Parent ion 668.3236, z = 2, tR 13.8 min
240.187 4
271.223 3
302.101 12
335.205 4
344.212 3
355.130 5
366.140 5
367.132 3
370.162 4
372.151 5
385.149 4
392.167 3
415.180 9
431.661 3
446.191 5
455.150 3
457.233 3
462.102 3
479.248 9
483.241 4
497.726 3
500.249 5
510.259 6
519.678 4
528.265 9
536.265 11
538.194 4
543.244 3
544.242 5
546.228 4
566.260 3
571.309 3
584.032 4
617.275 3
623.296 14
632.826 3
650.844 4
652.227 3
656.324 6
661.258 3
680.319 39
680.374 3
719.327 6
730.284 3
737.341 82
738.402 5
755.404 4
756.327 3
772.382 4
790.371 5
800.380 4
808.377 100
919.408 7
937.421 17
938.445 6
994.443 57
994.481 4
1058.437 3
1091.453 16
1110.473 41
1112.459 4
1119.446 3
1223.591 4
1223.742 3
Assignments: 808.377 y10, 737.341 y9, 994.443 y12, 680.319 y8, 937.421 y11, 1091.453 y13-H2O, 623.296 y7, 536.265 y6, 479.248 y5, 415.180 int(LDGE), 528.265 b5, 919.408 y11-H2O, 656.324 b7, 510.259 b5-H2O, 719.327 y9-H2O, 790.371 y10-H2O, 546.228 y13-H2O 2+, 800.380 b9, 772.382 a9, 497.726 y12 2+
Proposed peptide: LLDGEAGGSGGSSTK
How sure: secure
Modified residues: none | Elemental formula: C53H90N16O24 | Monoisotopic mass: 1334.6314 Da | Mass error: +0.9 ppm | Share of listed intensity explained: 66% | Cleavages seen: 8 of 14 | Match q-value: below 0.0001 | Neutral mass: 1334.633 Da | Residues whose order the peaks leave open: L1-D3, G11-K15

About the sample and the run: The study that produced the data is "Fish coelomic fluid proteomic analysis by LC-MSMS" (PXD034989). Digestion: trypsin. Spectrometer: timsTOF Pro.